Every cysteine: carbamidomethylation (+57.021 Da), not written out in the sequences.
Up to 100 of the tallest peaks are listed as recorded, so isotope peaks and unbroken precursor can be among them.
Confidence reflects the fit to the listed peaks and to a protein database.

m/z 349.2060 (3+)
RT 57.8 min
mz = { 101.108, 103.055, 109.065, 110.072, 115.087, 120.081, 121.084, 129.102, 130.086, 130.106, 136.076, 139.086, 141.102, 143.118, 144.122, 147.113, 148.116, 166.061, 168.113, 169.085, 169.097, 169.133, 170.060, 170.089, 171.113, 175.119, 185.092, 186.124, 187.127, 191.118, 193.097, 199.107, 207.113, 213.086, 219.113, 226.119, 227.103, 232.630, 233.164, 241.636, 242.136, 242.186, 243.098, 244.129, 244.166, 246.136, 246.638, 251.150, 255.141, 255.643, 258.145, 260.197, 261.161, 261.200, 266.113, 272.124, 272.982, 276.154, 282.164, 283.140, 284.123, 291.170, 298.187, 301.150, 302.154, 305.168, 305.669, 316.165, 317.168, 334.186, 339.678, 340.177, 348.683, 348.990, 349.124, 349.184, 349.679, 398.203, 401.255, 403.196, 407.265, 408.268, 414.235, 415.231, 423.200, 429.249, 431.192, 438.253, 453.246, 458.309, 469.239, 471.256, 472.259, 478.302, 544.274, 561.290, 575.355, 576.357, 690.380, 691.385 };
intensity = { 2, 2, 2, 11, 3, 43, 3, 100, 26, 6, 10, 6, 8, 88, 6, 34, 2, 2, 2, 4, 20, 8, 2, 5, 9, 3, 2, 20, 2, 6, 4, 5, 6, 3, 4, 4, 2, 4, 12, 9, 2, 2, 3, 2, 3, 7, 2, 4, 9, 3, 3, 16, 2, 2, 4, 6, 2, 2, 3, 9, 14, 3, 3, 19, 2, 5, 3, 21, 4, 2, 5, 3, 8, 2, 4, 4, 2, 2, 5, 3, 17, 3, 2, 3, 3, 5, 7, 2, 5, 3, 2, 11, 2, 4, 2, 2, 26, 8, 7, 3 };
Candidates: {"GLGKDPAFLK": 0.99}
Modified residues: none
Theoretical neutral mass: 1044.5968 Da
Share of listed intensity explained: 62%
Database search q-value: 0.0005
Peptide ends: one end was not made by the enzyme
Peak identities: Imm-K at 101.11, Imm-F at 120.08, Imm-F 13C at 121.08, y1-H2O at 129.10, y1-NH3 at 130.09, y1-H2O 13C at 130.11, a2 at 143.12, a2 13C at 144.12, y1 at 147.11, y1 13C at 148.12, b2 at 171.11, y2-H2O at 242.19, y2 at 260.20, y2 13C at 261.20, int DPA at 284.12, int GKD at 301.15, int GKD 13C at 302.15, int PAF at 316.17, int PAF 13C at 317.17, int GKDP at 398.20, y3 at 407.27, y3 13C at 408.27, int LGKD at 414.24, y8-H2O++ at 429.25, int DPAF at 431.19, y8++ at 438.25, b5-H2O at 453.25, b5 at 471.26, b5 13C at 472.26, y4 at 478.30, y5 at 575.36, y5 13C at 576.36, y6 at 690.38, y6 13C at 691.39

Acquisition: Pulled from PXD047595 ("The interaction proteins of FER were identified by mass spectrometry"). Species sampled: Arabidopsis thaliana. The enzyme used for digestion was trypsin. Fragmentation was carried out by HCD, with Q Exactive Plus as the instrument.